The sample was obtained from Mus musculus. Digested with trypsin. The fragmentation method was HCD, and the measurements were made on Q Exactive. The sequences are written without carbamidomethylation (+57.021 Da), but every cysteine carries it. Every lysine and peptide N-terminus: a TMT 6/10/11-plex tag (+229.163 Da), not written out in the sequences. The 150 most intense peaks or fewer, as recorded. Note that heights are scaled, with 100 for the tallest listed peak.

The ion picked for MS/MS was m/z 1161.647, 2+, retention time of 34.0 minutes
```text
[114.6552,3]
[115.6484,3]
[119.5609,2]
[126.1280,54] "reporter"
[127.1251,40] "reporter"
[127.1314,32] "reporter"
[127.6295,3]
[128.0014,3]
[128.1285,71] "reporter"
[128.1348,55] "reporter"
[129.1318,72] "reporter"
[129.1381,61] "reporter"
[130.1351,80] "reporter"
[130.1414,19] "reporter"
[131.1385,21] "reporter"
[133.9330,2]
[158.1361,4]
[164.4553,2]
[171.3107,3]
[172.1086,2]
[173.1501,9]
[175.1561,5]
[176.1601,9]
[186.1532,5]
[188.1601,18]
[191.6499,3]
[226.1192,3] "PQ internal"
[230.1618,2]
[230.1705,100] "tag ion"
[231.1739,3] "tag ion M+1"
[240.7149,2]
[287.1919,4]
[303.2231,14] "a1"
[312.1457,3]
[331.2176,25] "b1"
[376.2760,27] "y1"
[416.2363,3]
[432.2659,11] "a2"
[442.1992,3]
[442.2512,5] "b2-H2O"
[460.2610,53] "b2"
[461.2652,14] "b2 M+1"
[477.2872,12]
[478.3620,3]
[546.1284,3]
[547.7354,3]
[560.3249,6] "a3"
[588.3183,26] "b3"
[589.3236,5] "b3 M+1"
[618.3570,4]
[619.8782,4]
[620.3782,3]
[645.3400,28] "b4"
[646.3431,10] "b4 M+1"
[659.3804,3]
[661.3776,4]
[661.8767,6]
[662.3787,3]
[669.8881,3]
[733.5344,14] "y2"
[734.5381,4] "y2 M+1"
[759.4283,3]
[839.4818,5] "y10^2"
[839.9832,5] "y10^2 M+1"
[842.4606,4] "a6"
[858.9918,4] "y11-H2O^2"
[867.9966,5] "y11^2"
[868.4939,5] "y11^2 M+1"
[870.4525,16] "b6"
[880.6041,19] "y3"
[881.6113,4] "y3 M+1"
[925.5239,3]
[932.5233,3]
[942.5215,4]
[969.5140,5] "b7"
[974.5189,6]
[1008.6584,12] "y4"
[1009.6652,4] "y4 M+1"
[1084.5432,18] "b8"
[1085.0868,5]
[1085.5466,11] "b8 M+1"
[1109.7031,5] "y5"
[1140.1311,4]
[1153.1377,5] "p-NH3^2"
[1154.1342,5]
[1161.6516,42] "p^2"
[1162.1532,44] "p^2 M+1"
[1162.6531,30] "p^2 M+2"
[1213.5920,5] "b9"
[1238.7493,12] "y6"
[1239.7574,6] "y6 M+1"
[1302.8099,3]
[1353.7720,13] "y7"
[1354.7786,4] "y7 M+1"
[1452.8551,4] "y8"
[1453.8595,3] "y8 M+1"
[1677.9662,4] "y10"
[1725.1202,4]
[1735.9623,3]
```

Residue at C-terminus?
Lysine, i.e. K.

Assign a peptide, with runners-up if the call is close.
TEQGPQVDETQFKK (99%)

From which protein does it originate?
Aldehyde dehydrogenase, mitochondrial (Aldh2, P47738), residues 358 to 371.

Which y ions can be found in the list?
y1, y2, y3, y4, y5, y6, y7, y8, y10 and y11.